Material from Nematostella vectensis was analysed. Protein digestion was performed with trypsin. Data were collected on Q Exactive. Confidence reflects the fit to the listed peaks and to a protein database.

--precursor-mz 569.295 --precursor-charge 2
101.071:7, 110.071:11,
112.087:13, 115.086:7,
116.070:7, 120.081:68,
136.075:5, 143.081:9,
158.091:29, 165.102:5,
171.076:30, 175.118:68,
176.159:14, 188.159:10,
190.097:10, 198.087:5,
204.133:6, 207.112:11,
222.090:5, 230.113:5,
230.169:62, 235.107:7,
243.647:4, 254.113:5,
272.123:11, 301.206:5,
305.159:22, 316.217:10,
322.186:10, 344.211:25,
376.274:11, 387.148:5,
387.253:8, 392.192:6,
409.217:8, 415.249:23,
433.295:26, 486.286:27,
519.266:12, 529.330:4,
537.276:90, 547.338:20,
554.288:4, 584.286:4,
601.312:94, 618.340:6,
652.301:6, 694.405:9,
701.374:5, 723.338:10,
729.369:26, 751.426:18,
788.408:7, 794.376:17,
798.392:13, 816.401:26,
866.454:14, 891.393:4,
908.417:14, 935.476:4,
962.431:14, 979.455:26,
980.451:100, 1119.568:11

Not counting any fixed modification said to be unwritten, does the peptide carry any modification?
The answer is yes: a TMT 6/10/11-plex tag on the N-terminus.

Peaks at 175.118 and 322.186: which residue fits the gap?
Difference 147.068, in line with phenylalanine (F) (residue mass 147.068).

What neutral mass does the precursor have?
With 1.00728 as the proton mass, (m/z − 1.00728) × 2 = 1136.575 Da.

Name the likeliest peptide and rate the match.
{"(tmt)-NAADQSFR": 0.99}

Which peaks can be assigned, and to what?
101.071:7 immonium Q, 110.071:11 n/a,
112.087:13 immonium R-17, 115.086:7 int AA-28,
116.070:7 n/a, 120.081:68 immonium F,
136.075:5 n/a, 143.081:9 int AA,
158.091:29 y1-17, 165.102:5 n/a,
171.076:30 n/a, 175.118:68 y1,
176.159:14 n/a, 188.159:10 n/a,
190.097:10 n/a, 198.087:5 n/a,
204.133:6 n/a, 207.112:11 int SF-28,
222.090:5 n/a, 230.113:5 n/a,
230.169:62 cleaved tag, 235.107:7 int SF,
243.647:4 n/a, 254.113:5 n/a,
272.123:11 n/a, 301.206:5 n/a,
305.159:22 y2-17, 316.217:10 a1,
322.186:10 y2, 344.211:25 b1,
376.274:11 n/a, 387.148:5 n/a,
387.253:8 a2, 392.192:6 y3-17,
409.217:8 y3, 415.249:23 b2,
433.295:26 n/a, 486.286:27 b3,
519.266:12 y4-18, 529.330:4 n/a,
537.276:90 y4, 547.338:20 n/a,
554.288:4 n/a, 584.286:4 b4-17,
601.312:94 b4, 618.340:6 n/a,
652.301:6 y5, 694.405:9 n/a,
701.374:5 a5, 723.338:10 y6,
729.369:26 b5, 751.426:18 n/a,
788.408:7 a6, 794.376:17 y7,
798.392:13 b6-18, 816.401:26 b6,
866.454:14 n/a, 891.393:4 n/a,
908.417:14 n/a, 935.476:4 n/a,
962.431:14 n/a, 979.455:26 n/a,
980.451:100 n/a, 1119.568:11 n/a

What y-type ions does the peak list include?
y1, y2, y3, y4, y5, y6 and y7.

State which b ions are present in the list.
b1, b2, b3, b4, b5 and b6.